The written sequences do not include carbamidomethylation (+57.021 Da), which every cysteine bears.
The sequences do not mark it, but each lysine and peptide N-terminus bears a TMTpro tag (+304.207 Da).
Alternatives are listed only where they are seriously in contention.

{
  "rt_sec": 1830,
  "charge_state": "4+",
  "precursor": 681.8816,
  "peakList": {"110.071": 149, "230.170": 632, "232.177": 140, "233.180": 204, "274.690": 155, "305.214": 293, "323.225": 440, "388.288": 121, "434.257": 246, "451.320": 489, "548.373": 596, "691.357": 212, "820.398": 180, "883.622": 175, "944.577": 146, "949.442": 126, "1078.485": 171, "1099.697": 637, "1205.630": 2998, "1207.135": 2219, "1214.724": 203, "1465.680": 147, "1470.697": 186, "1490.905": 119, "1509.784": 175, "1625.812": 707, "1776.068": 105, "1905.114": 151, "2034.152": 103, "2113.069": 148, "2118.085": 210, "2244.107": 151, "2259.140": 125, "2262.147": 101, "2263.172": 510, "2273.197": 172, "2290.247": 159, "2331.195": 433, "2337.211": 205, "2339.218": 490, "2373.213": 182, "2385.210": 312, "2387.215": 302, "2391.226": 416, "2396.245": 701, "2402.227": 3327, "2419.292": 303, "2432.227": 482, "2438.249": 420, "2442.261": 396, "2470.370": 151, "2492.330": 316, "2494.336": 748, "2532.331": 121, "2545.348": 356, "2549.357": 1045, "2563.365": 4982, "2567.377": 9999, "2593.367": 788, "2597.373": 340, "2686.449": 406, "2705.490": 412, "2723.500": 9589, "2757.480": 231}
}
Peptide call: EQEEEEKDSEKK
Est. probability: 90%
Formula: C92[13C]28H198N20[15N]8O41 | Calculated monoisotopic mass: 2723.4971 Da | Mass error: +0.1 ppm | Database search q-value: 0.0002 | Precursor neutral mass: 2723.497 Da
Peak labels:
- 451.320: y(1) +K
- 883.622: y(2) +K
- 1099.697: y(4) +SE
- 1214.724: y(5) +D
- 1776.068: y(7) +EK
- 1905.114: y(8) +E
- 2034.152: y(9) +E
- 434.257: b(1) +E
- 691.357: b(3) +QE
- 820.398: b(4) +E
- 949.442: b(5) +E
- 1078.485: b(6) +E
- 1625.812: b(8) +KD
- 305.214: cleaved tag

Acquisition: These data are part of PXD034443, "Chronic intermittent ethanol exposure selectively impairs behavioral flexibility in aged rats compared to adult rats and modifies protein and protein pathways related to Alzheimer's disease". Organism: Rattus norvegicus. Recorded for this sample: material: hippocampus; time: young adult (8 weeks old at start); tmt mix: ethanol gavage and water gavage rats; fraction: 16. The digesting enzyme was trypsin. Instrument | Q Exactive HF.